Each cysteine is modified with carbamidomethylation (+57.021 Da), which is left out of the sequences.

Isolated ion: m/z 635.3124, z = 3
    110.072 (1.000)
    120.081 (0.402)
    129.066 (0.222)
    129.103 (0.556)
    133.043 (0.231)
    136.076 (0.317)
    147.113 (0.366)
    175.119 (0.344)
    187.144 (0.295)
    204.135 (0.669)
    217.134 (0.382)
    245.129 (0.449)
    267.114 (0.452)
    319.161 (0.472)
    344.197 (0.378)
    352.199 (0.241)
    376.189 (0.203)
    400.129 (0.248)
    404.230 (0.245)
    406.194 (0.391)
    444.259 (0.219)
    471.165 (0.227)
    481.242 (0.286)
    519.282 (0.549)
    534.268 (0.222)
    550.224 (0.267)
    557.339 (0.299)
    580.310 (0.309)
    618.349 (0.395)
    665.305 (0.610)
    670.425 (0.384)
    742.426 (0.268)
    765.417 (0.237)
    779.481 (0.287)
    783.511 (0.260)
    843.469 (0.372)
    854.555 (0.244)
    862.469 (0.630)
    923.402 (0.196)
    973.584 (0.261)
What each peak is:
ion	m/z
immonium H	110.072
y2+	204.135
y8+	862.469
y1-H2O+	129.103
y5+	519.282
y3+	319.161
PF internal	245.129
immonium F	120.081
y6+	618.349
y4+	406.194
PF-CO internal	217.134
PFV internal	344.197
y1+	147.113
b5+	580.310
a2+	187.144
b4+	481.242
b3+	352.199
y7+	765.417
immonium C(cam)	133.043
b8-H2O+	923.402
Plausible peptides:
* TIHEVCNSTPFVLSN(+0.98)GK	near certain, 99%
PTMs: deamidation on N15 | Molecular formula: C82H130N22O28S | Calculated monoisotopic mass: 1902.9146 Da | Explained intensity: 59% | Observed mass: 1902.915 Da | Order taken from the database: T1-H3, C6-T9

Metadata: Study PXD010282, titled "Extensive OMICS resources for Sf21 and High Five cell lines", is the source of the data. The study covers Spodoptera frugiperda and Trichoplusia ni. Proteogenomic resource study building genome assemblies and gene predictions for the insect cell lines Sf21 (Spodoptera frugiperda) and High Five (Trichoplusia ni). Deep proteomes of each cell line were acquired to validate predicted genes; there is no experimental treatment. Recorded for this sample: strain: Sf21; material: cells; extract: tryptic peptides, high pH reversed-phase prefractionated; method: MaxQuant Andromeda peak list, HCD FTMS. Protein digestion was performed with trypsin. Note that fragments of known charge are reported as if singly charged.